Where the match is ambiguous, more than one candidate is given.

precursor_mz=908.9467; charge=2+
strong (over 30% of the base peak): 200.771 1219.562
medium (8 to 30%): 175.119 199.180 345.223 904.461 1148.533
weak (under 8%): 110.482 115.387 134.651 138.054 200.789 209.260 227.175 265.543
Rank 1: ILENQAEDTLETDVAR
Estimated confidence: good, 90%
PTMs: none
Precursor mass error: -3.4 ppm
Explained intensity: 46%
Backbone bonds with an ion: 6 of 15
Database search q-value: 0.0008
Measured neutral mass: 1815.879 Da
Residues the ladder does not order: E3-Q5, E7-D8, T9-D13, V14-A15
Interpreted peaks:
y11	1219.562
a2	199.180
y10	1148.533
y3	345.223
y8	904.461
y1	175.119
b2	227.175

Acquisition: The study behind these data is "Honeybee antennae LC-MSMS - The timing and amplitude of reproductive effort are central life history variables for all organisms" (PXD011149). The biological material was derived from Apis mellifera. Protein digestion was performed with trypsin. The instrument was Q Exactive.